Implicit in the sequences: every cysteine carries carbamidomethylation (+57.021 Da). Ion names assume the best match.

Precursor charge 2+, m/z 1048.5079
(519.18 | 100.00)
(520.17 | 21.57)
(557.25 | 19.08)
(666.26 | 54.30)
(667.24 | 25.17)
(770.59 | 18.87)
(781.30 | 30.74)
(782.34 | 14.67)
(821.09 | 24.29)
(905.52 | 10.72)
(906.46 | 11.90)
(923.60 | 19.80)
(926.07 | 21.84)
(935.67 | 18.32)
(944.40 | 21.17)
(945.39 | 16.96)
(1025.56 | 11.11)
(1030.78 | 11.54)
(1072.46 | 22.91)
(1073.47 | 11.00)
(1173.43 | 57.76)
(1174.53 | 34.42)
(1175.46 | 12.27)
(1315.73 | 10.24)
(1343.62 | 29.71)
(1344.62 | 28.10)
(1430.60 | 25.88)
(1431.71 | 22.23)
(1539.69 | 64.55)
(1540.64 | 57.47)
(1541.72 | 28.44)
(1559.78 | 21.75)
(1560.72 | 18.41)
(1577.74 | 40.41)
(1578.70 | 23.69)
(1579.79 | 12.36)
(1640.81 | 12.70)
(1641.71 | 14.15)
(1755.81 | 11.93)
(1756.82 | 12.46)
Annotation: 519.18 is y(4) | 666.26 is y(5) +F | 781.30 is y(6) +D | 944.40 is y(7) +Y | 1072.46 is y(8) +Q | 1173.43 is y(9) +T | 1343.62 is y(10) +K(+42.01) | 1539.69 is y(12) +PV | 770.59 is y(12)²⁺ | 1640.81 is y(13) +T | 821.09 is y(13)²⁺ | 1755.81 is y(14) +D | 557.25 is b(5) | 923.60 is b(8) +PVK(+42.01) | 1315.73 is b(11) +TQY | 1430.60 is b(12) +D | 1577.74 is b(13) +F | 926.07 is y(15)-H2O²⁺ | 905.52 is b(8)-H2O | 906.46 is b(8)-NH3 | 1559.78 is b(13)-H2O | 520.17 is y(4) iso1 | 667.24 is y(5) iso1 | 782.34 is y(6) iso1 | 1073.47 is y(8) iso1 | 1174.53 is y(9) iso1 | 1344.62 is y(10) iso1 | 1431.71 is b(12) iso1 | 1540.64 is y(12) iso1 | 1578.70 is b(13) iso1 | 1641.71 is y(13) iso1 | 1756.82 is y(14) iso1
Peptide call: NLLDTPVK(+42.01)TQYDFPSCR [99%]
Molecular formula: C92H142N24O30S | Intensity explained: 87% | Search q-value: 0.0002 | Protein match: Methylcytosine dioxygenase TET2 (TET2, Q6N021) | Protein's organism: Homo sapiens | Precursor neutral mass: 2095.001 Da

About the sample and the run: enzyme=trypsin. Mass spectrometer LTQ Orbitrap Elite, fragmentation CID. Fragment m/z values are accurate only to about 0.5.